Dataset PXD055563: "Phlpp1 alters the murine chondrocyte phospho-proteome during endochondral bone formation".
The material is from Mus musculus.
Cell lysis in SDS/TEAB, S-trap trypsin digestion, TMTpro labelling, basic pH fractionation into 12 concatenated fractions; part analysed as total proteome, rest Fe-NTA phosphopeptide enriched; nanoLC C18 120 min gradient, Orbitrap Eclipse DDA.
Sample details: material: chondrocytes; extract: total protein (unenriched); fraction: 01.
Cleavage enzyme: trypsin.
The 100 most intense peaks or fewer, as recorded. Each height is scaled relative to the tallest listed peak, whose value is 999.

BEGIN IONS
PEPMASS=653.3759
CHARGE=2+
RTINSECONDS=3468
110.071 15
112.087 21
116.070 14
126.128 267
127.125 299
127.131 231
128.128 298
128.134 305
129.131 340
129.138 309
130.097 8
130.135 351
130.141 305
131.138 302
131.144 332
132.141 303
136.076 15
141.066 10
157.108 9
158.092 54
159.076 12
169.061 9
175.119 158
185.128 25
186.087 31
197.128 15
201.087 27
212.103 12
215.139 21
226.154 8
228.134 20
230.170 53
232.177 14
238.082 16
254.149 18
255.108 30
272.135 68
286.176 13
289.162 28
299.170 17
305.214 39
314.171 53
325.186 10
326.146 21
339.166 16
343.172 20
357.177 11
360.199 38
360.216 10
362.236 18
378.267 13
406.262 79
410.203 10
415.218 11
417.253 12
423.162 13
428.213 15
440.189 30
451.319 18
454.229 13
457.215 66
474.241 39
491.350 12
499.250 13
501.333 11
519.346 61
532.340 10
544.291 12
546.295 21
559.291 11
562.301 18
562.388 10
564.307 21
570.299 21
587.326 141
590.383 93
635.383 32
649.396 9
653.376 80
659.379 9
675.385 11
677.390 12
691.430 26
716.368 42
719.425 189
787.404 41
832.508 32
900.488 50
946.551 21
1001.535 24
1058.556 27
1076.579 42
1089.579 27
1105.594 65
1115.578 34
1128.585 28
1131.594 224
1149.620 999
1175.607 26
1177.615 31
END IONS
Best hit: (+304.21)-TLAEINANR - 99%
PTMs: a TMTpro tag on the N-terminus | Molecular formula: C49[13C]7H97N15[15N]2O18 | Calculated mass: 1304.7373 Da | Precursor mass error: -0.0 ppm | Bonds covered: 8 of 8 | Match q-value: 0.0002 | From protein: Cytoplasmic dynein 1 intermediate chain 2 (Dync1i2, O88487) | Residues: 591-599 | Order not shown by the fragments: none
Matched peaks:
130.135,reporter
129.131,reporter
131.144,reporter
129.138,reporter
130.141,reporter
128.134,reporter
132.141,reporter
131.138,reporter
127.125,reporter
128.128,reporter
126.128,reporter
127.131,reporter
719.425,b4
175.119,y1
587.326,y5
590.383,b3
653.376,parent 2+
406.262,b1
272.135,y2-NH3
457.215,y4-NH3
519.346,b2
158.092,y1-NH3
314.171,internal-LAE
900.488,y8
716.368,y6
787.404,y7
305.214,intact tag
474.241,y4
360.199,y3
832.508,b5
289.162,y2
691.430,a4
570.299,y5-NH3
112.087,imm(R-NH3)
946.551,b6
343.172,y3-NH3
299.170,internal-INA
339.166,internal-EIN-H2O
428.213,internal-AEIN
378.267,a1
491.350,a2
357.177,internal-EIN
501.333,b2-H2O
562.388,a3
157.108,y1-H2O